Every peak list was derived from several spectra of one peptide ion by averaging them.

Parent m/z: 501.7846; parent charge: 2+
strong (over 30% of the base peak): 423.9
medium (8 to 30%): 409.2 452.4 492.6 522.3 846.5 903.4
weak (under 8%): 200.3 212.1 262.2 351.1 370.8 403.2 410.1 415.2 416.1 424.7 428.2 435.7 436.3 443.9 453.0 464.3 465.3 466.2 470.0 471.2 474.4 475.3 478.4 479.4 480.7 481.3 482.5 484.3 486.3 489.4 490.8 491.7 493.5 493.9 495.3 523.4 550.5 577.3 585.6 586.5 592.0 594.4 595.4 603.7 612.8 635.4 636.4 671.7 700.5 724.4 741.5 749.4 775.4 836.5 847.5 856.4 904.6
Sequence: VGPNILFDK
Estimated probability: 0.99
Alternatives: none found
Matched intensity: 71%; Bond coverage: 8 of 8; Protein match: Ribosome assembly protein 1 (ria1, O74945); Species: Schizosaccharomyces pombe
What each peak is: 423.9 = y7 2+ | 522.3 = y4 | 492.6 = prec-H2O 2+ | 846.5 = y7 | 452.4 = y8 2+ | 903.4 = y8 | 409.2 = y3 | 464.3 = b5-NH3 | 635.4 = y5 | 481.3 = b5 | 904.6 = y8 isotope | 856.4 = b8 | 594.4 = b6 | 847.5 = y7 isotope | 577.3 = b6-NH3 | 262.2 = y2 | 741.5 = b7 | 523.4 = y4 isotope | 749.4 = y6 | 410.1 = y3 isotope | 465.3 = b5-NH3 isotope | 636.4 = y5 isotope

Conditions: Sample species: Schizosaccharomyces pombe. Precursor fragmentation: CID. Fragment masses are of low resolution, good to about 0.5 m/z.